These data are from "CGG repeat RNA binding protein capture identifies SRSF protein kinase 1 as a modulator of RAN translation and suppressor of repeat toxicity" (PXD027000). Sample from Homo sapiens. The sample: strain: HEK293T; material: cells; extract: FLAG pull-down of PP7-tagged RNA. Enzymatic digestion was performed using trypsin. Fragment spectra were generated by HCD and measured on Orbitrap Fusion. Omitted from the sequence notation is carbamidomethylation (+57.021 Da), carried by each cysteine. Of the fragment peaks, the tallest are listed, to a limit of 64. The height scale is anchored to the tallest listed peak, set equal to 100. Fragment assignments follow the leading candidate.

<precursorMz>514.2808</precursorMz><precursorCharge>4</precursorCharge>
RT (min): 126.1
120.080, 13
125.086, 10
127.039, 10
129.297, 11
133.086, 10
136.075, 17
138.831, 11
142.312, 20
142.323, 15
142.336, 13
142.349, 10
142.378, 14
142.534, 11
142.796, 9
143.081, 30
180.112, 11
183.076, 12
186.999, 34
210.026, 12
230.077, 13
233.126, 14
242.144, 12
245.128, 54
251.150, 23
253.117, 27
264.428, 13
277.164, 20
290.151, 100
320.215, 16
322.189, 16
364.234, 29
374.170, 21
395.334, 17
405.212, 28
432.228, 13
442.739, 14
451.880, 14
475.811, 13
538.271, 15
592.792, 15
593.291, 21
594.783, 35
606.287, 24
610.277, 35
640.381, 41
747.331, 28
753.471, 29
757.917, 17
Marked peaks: 610.277 -> y4+ | 747.331 -> y5+ +H | 374.170 -> y5++ | 594.783 -> y9++ | 251.150 -> b2+ +LH | 364.234 -> b3+ +L | 640.381 -> b5+ +IY | 753.471 -> b6+ +L | 136.075 -> imm Y
Proposed peptide: LHLIYLINDVLHHCQR(+10.01)
Probability correct: 90%
Other candidates: nothing close
Modified residues: a heavy SILAC label on R16
Chemical formula: C86[13C]6H146N24[15N]4O23S
Monoisotopic mass: 2053.0919 Da
Mass error: +1.1 ppm
Matched intensity: 26%
Backbone bonds with an ion: 7 of 15
Source protein: Calcium homeostasis endoplasmic reticulum protein (CHERP, Q8IWX8)
Position in protein: 212-227
Measured neutral mass: 2053.094 Da
Order not fixed by the main ion series: L1-H2, I4-Y5, N8-L11, H13-R16